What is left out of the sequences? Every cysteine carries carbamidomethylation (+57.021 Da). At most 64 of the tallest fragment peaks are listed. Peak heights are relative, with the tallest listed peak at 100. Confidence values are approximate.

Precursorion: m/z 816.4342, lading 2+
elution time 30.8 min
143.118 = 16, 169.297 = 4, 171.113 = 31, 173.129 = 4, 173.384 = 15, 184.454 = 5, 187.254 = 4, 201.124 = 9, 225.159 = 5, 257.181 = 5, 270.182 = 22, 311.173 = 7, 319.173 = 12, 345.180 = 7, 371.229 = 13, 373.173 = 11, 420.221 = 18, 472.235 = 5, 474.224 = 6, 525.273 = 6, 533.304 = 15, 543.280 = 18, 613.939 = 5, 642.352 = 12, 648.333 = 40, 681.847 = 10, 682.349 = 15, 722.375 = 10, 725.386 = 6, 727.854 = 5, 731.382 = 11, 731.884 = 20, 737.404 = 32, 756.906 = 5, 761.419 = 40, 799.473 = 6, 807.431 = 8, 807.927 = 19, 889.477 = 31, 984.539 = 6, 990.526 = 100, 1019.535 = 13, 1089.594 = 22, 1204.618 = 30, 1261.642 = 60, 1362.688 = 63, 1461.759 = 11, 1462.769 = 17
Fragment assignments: y3 at 319.173; y4 at 420.221; y5 at 533.304; y6 at 648.333; y7 at 761.419; y8 at 889.477; y9 at 990.526; y10 at 1089.594; y11 at 1204.618; y12 at 1261.642; y13 at 1362.688; y13²⁺ at 681.847; y14 at 1461.759; y14²⁺ at 731.382; b2 at 171.113; b3 at 270.182; b4 at 371.229; b6 at 543.280; b7 at 642.352; b10 at 984.539; y14-H2O²⁺ at 722.375; b6-H2O at 525.273; b8-H2O at 725.386; a2 at 143.118; precursor-H2O²⁺ at 807.431; precursor-NH3²⁺ at 807.927; int(VT-CO) at 173.129; int(VT) at 201.124; int(VTGD) at 373.173; y13²⁺ isotope at 682.349; y14 isotope at 1462.769
Possible sequences:
- AVVTGDVTQIDLTSGR 0.99
Mods: none
Matched intensity: 82%
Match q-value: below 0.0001
Protein's organism: Ferrimicrobium acidiphilum

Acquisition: The biological material was derived from Ferrimicrobium acidiphilum DSM 19497. Sample conditions: strain: DSM 19497; material: cells. Digestion was done with trypsin. The mass spectrometer used was Orbitrap Fusion, with HCD as the fragmentation method.